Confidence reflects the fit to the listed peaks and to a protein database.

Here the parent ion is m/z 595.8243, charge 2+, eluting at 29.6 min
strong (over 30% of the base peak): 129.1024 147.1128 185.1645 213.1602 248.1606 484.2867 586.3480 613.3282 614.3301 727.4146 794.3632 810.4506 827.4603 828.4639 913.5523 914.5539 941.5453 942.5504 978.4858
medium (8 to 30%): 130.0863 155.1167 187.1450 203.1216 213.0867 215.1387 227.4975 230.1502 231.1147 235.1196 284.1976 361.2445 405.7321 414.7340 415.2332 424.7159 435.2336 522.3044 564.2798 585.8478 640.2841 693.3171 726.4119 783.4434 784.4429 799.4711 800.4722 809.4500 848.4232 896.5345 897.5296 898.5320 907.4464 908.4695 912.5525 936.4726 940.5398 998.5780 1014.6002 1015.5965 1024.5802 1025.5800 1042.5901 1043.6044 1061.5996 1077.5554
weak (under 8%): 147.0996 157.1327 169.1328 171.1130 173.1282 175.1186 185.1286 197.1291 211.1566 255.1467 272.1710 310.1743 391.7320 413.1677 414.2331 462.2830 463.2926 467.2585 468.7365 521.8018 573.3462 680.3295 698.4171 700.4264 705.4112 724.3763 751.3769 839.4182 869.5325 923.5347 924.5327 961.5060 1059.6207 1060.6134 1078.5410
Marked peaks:
  175.1186 y1 +R
  272.1710 y2 +P
  435.2336 y3 +Y
  564.2798 y4 +E
  693.3171 y5 +E
  794.3632 y6 +T
  907.4464 y7 +I
  978.4858 y8 +A
  1077.5554 y9 +V
  213.1602 b2 +IV
  284.1976 b3 +A
  255.1467 y2-NH3
  185.1645 a2
ID: IVAITEEYPR, probability 99%
Mods: none | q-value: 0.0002 | Protein: Desmoglein 2 (DSG2, A0AAA9RYG1) | Precursor neutral mass: 1189.634 Da
Likely also present: RVLDELTLTK (2+, m/z 594.35): y1 147.1128, y2 248.1606, y3 361.2445, b4 484.2867, b5 613.3282, b6 726.4119, b7 827.4603, b8 940.5398

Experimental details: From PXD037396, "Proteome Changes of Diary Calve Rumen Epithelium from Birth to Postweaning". The sample material stems from Bos taurus. Sample conditions: strain: Holstein; material: rumen epithelium. Cleaved with trypsin. Measured on Q Exactive HF (HCD).